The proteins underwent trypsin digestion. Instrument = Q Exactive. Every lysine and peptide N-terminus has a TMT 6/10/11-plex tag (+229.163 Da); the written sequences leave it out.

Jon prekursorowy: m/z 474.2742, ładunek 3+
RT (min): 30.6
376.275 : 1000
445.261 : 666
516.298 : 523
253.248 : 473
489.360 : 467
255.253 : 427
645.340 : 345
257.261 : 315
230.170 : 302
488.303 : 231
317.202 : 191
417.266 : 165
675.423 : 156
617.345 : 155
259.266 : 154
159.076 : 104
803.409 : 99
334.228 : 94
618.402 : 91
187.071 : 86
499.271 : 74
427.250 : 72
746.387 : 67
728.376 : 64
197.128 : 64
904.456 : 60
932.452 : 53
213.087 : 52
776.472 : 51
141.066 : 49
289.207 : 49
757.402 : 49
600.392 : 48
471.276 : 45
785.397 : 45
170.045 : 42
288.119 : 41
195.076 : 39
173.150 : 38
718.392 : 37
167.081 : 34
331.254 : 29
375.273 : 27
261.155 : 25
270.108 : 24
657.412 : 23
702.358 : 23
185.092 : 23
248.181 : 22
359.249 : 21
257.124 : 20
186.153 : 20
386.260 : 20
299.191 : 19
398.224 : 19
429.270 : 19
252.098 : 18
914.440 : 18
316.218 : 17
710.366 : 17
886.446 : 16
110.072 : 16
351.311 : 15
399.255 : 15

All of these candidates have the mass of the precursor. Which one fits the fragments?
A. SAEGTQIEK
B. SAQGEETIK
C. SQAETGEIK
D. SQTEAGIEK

(C)
b and y ions matched in the spectrum: 4 for A, 6 for B, 12 for C and 7 for D.

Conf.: 99%
Identified fragments: 141.066 = internal TG-H2O; 159.076 = internal TG; 187.071 = internal GE; 230.170 = cleaved tag; 270.108 = internal ETG-H2O; 288.119 = internal ETG; 289.207 = a1; 317.202 = b1; 359.249 = y1-NH3; 376.275 = y1; 417.266 = a2; 427.250 = b2-H2O; 445.261 = b2; 488.303 = a3; 489.360 = y2; 499.271 = b3-NH3; 516.298 = b3; 600.392 = y3-H2O; 617.345 = a4; 618.402 = y3; 645.340 = b4; 657.412 = y4-H2O; 675.423 = y4; 718.392 = a5; 728.376 = b5-H2O; 746.387 = b5; 776.472 = y5; 785.397 = b6-H2O; 803.409 = b6; 904.456 = a7; 914.440 = b7-H2O; 932.452 = b7